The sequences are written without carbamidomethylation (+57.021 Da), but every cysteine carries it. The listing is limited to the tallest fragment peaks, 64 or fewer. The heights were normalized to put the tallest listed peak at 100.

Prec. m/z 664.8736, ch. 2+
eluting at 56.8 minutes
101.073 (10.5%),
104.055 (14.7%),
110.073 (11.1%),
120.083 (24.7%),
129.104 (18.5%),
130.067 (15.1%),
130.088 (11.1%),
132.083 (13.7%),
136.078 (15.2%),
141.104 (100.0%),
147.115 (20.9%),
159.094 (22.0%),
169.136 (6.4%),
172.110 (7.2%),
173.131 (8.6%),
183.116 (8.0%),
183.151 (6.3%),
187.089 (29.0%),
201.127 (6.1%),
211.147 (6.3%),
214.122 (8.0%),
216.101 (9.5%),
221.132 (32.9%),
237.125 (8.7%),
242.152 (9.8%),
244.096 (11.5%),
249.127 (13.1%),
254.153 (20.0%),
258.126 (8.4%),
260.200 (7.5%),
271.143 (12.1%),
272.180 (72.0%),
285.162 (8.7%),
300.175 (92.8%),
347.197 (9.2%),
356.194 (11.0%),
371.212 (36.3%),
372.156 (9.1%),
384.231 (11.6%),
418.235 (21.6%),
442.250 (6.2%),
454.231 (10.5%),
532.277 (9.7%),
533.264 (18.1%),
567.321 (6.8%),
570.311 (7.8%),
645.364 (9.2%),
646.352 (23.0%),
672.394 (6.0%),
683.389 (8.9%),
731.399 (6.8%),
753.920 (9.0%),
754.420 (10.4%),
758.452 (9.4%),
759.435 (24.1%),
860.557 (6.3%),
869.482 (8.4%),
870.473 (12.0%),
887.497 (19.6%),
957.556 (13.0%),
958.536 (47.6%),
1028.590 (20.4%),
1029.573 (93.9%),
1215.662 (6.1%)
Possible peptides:
  LWAAQLIN(+0.98)AAEK, 0.99
Mods: deamidation on N8
Mass error: +14.3 ppm
Intensity explained: 54%
Bond coverage: 10 of 11
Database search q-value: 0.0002
Precursor neutral mass: 1327.733 Da
Marked peaks: 101.07 = imm Q, 129.10 = y1-18, 130.09 = y1-17, 147.12 = y1, 159.09 = imm W, 242.15 = internal QL, 258.13 = internal WA, 271.14 = internal AAQ, 272.18 = a2, 300.18 = b2, 347.20 = y3, 371.21 = b3, 384.23 = internal AAQL, 418.24 = y4, 442.25 = b4, 533.26 = y5, 570.31 = b5, 646.35 = y6, 759.44 = y7, 869.48 = y8-18, 870.47 = y8-17, 887.50 = y8, 958.54 = y9, 1029.57 = y10, 1215.66 = y11

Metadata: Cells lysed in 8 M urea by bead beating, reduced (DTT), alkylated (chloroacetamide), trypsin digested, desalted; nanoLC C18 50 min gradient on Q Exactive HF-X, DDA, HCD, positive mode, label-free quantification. Sample details: material: bacterial cells; medium: meat simulation medium; time: exponential growth phase. The digesting enzyme was trypsin. For these measurements the instrument was Q Exactive HF-X and fragmentation was done by HCD.